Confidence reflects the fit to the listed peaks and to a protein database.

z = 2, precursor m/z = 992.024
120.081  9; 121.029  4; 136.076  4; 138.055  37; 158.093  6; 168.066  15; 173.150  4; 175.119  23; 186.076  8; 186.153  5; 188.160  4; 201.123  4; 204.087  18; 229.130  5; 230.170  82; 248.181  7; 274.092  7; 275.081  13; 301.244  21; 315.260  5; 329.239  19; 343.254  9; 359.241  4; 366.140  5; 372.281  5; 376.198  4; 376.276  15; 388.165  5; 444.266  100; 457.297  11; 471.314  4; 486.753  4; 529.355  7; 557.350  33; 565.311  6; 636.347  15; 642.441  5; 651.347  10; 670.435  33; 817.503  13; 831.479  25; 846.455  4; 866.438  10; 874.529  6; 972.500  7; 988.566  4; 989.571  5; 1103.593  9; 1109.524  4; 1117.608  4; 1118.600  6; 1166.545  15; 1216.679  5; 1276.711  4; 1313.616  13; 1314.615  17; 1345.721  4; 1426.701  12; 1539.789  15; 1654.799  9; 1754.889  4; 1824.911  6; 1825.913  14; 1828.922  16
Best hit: [TMT6plex]-VDILFGNETEAATFAR (99%)
Mods: a TMT 6/10/11-plex tag on the N-terminus; Matched intensity: 61%; Cleavages seen: 11 of 15; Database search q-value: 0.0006; Source protein: Adenosine kinase (ADK, P55263); Residues: 234-249; Species: Homo sapiens; Order not fixed by the main ion series: T9-E10, A12-A15
Matched peaks:
immonium F: 120.08
y1-NH3: 158.09
y1: 175.12
y2-NH3: 229.13
intact tag: 230.17
a1: 301.24
b1: 329.24
y3-NH3: 376.20
b2: 444.27
a3: 529.36
b3: 557.35
y5: 565.31
y6: 636.35
a4: 642.44
b4: 670.44
b5: 817.50
y8: 866.44
b6: 874.53
b7: 988.57
b7 isotope: 989.57
y10: 1109.52
b8: 1117.61
y11: 1166.55
y12: 1313.62
y12 isotope: 1314.62
y13: 1426.70
y14: 1539.79
y15: 1654.80

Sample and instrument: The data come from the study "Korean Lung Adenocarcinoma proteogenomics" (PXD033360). Sample organism: Homo sapiens. Sample details: material: lung tissue; clinical group: never-smoker lung adenocarcinoma without EGFR or ALK alteration; extract: tryptic peptides, high-pH reversed-phase fraction, global proteome; fraction: 2. Digestion: trypsin. Fragmentation by HCD; spectra measured on Q Exactive.